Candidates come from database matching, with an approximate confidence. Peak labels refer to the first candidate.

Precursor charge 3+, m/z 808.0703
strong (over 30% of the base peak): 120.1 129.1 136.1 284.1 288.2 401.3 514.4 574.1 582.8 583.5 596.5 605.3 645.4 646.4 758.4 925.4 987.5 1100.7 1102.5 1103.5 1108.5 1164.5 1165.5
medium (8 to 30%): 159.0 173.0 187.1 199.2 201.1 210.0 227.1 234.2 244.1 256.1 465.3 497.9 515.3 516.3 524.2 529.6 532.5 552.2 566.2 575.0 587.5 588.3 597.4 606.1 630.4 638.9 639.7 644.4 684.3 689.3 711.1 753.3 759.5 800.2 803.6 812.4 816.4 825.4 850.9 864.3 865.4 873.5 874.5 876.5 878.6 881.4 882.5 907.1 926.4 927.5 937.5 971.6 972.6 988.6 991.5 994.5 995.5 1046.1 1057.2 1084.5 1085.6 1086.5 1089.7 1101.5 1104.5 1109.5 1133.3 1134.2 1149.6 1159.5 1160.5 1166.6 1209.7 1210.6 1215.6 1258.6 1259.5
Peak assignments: y2 +SK = 234.2, y7 = 753.3, y8 +Q = 881.4, y10 +PW = 1164.5, y10 2+ = 582.8, y17 2+ = 987.5, b6 = 684.3, b7 +Q = 812.4, b8 +I = 925.4, b10 +YA = 1159.5, b11 +V = 1258.6, y1-H2O = 129.1, imm(F) = 120.1, imm(Y) = 136.1, imm(W) = 159.0
Assignment: KAFCSFQIYAVPWQGTM[+15.9949]TLSK [very strong]
Calculated mass: 2421.1861 Da
Mass error: +1.2 ppm
Bond coverage: 9 of 20
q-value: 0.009
Source protein: Cystatin-C (CST3, P01034)
Taxon: Homo sapiens

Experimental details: Sampled organism(s): Homo sapiens. CSF (1 mL) taken before anesthetic administration, centrifuged within one hour, stored at -80 °C; label-free LC-MS/MS on an Orbitrap Fusion Lumos. The sample: material: cerebrospinal fluid. Protein digestion was performed with trypsin. Precursors were fragmented using HCD; instrument: Orbitrap Fusion Lumos. Fragments were measured at unit resolution, so match them within 0.5 m/z.